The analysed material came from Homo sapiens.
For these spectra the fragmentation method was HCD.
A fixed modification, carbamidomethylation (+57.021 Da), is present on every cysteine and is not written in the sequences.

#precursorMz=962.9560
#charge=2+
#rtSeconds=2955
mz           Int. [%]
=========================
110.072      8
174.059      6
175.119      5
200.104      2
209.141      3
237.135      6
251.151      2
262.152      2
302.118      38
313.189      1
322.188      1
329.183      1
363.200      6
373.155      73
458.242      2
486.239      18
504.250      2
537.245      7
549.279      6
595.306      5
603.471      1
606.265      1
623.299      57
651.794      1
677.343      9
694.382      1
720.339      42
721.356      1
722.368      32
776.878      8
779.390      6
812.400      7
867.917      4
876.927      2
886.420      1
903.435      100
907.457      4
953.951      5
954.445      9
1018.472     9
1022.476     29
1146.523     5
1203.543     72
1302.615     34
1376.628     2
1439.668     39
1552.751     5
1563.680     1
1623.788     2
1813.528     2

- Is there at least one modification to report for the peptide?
  Yes. Modification entry: deamidation on Q3.

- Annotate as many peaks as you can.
  y1 +R at 175.12; y2 +S at 262.15; y3 +T at 363.20; y4 +W at 549.28; y5 +Q at 677.34; y7 +PE at 903.44; y8 +D at 1018.47; y9 +Q at 1146.52; y10 +G at 1203.54; y11 +V at 1302.62; y12 +H at 1439.67; y12 2+ at 720.34; y13 +I at 1552.75; y13 2+ at 776.88; y14 +A at 1623.79; y14 2+ at 812.40; y15 2+ +Q(deam) at 876.93; b9 at 907.46; y15-H2O 2+ at 867.92; prec-H2O 2+ at 953.95; prec-NH3 2+ at 954.45; internal HV-CO at 209.14; internal HV at 237.14; internal IH at 251.15; internal AIH at 322.19; imm(H) at 110.07

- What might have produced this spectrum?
  ATQ(deam)AIHVGQDPEQWTSR
Reliability: 0.90